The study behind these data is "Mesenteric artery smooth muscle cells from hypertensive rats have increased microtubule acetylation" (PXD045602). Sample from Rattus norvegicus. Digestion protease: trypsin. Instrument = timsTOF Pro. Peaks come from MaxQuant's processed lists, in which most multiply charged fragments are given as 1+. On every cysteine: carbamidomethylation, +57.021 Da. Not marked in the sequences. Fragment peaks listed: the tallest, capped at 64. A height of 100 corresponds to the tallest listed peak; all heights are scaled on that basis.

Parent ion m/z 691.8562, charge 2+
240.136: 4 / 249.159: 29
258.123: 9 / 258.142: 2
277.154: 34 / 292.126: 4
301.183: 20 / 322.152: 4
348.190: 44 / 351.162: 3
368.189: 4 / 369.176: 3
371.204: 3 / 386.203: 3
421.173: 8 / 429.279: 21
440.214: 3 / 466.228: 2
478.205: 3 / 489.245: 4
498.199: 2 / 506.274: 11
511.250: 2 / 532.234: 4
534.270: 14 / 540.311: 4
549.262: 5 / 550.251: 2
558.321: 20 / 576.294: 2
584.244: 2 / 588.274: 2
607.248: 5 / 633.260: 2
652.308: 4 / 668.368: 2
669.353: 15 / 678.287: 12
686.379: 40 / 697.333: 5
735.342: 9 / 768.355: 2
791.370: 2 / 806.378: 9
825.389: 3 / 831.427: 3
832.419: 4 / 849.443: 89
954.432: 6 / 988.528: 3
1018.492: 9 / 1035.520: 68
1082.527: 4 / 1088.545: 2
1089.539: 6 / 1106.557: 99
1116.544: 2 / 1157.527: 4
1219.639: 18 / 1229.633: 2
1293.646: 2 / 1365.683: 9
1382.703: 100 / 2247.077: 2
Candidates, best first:
#1 YIAWYQQ[+0.9840]KPGK (75%)
#2 YLAWYQQ[+0.9840]KPGK (20%)
The I/L forms fit the peaks equally well.
Identified fragments for the leading candidate: y3 (301.183), y4 (429.279), y5 (558.321), y6 (686.379), y7 (849.443), y8 (1035.520), y9 (1106.557), y10 (1219.639), b2 (277.154), b3 (348.190), b4 (534.270), b5 (697.333), b6 (825.389), b7 (954.432), b8 (1082.527), y6-NH3 (669.353), y7-NH3 (832.419), y8-NH3 (1018.492), y9-NH3 (1089.539), a2 (249.159), a4 (506.274), p (1382.703), int AW (258.123), int Q[+0.9840]K (258.142), int YQ (292.126), int IAW (371.204), int QQ[+0.9840]K (386.203), int YQQ[+0.9840] (421.173), int WYQ (478.205), int YQQ[+0.9840]K (549.262), int WYQQ[+0.9840] (607.248)